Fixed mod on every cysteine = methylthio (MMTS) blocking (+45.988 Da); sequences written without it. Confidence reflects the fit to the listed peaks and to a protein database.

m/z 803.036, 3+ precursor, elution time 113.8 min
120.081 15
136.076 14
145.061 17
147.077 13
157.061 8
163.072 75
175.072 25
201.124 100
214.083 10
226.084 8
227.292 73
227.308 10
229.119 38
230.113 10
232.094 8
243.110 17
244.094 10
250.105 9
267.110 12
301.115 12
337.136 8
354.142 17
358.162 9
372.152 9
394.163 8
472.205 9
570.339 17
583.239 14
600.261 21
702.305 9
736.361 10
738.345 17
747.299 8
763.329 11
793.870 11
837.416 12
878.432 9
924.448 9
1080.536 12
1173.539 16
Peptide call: DIENQYETQITQIEHEVSSSG 99%
Calculated monoisotopic mass: 2406.0823 Da
Backbone bonds with an ion: 10 of 20
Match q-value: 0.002
Protein: Keratin, type I cytoskeletal 9 (KRT9, P35527)
Position in protein: 340-360
Species: Homo sapiens
Order taken from the database: D1-I2, E7-I10, T11-E14, H15-V17, S20-G21
Labelled peaks: y2 (163.072); y3 (250.105); y4 (337.136); y7 (702.305); y11 (1173.539); b2 (229.119); b3 (358.162); b4 (472.205); b5 (600.261); b6 (763.329); y2-H2O (145.061); y3-H2O (232.094); b5-NH3 (583.239); a2 (201.124); internal SS-CO (147.077); internal SS-H2O (157.061); internal SS (175.072); internal EN-H2O (226.084); internal TQ (230.113); internal NQ (243.110); internal EN (244.094); internal EH (267.110); internal ENQ-H2O (354.142); internal ENQ (372.152); internal YET (394.163); imm Y (136.076)

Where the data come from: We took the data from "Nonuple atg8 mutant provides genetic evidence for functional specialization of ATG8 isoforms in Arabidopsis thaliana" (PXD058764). Organism: Arabidopsis thaliana. Conditions of this sample: strain: Col-0; material: seedlings, 7-day-old; extract: streptavidin pull-down of biotinylated proteins, on-bead trypsin digest. The protease here was trypsin. Which instrument and fragmentation? Orbitrap Exploris 480 and HCD.